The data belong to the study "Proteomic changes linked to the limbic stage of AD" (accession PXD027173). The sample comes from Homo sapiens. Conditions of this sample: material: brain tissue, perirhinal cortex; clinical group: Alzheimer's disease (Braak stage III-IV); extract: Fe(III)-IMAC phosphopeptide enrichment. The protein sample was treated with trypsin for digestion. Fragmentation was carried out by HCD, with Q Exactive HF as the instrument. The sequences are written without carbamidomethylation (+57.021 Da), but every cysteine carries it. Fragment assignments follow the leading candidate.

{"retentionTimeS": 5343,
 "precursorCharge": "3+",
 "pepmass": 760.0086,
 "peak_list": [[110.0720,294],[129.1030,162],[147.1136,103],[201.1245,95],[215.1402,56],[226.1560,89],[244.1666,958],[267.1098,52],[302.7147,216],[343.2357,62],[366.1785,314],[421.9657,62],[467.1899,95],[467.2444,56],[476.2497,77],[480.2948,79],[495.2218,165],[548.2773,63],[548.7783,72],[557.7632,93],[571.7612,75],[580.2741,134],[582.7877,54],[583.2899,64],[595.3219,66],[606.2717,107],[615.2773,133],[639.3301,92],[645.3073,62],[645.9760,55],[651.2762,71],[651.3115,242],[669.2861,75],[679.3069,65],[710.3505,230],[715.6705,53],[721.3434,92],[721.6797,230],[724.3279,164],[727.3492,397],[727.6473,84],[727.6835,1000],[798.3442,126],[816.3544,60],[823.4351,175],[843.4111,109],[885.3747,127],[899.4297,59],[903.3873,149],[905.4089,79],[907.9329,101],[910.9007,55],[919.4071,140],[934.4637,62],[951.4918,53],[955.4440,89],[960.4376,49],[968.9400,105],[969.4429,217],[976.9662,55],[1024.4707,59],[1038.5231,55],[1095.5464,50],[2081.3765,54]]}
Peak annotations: 147.1136: y(1), 244.1666: y(2), 343.2357: y(3), 480.2948: y(4), 595.3219: y(5), 710.3505: y(6), 823.4351: y(7), 951.4918: y(8), 476.2497: y(8)^2, 1038.5231: y(9), 1095.5464: y(10), 548.2773: y(10)^2, 366.1785: b(3), 495.2218: b(4), 669.2861: b(6), 816.3544: b(7), 903.3873: b(8), 129.1030: y(1)-18, 226.1560: y(2)-18, 934.4637: y(8)-17, 467.2444: y(8)-18^2, 582.7877: y(11)-98^2, 639.3301: y(12)-98^2, 843.4111: y(16)-98^2, 907.9329: y(17)-98^2, 651.2762: b(6)-18, 798.3442: b(7)-18, 885.3747: b(8)-18, 571.7612: b(11)-98^2, 615.2773: b(12)-98^2, 679.3069: b(13)-98^2, 919.4071: b(17)-98^2, 968.9400: b(18)-98^2, 201.1245: a(2), 727.3492: parent-98^3, 267.1098: int HE, 467.1899: int DDHV, 110.0720: immonium H, 548.7783: y(10)^2 13C, 583.2899: y(11)-98^2 13C, 727.6835: parent-98^3 13C, 969.4429: b(18)-98^2 13C
Proposed peptides: {"DLHESSFSLS(ph)GSQIDDHVPK": "firm"}
Mods: phosphorylation on S10 | Molecular formula: C94H145N26O38P | Theoretical neutral mass: 2276.9951 Da | Precursor mass error: +3.9 ppm | Intensity explained: 75% | Backbone bonds with an ion: 15 of 19 | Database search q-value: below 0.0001 | Measured neutral mass: 2277.004 Da | Stretches of unproven order: D1-H3, L9-S10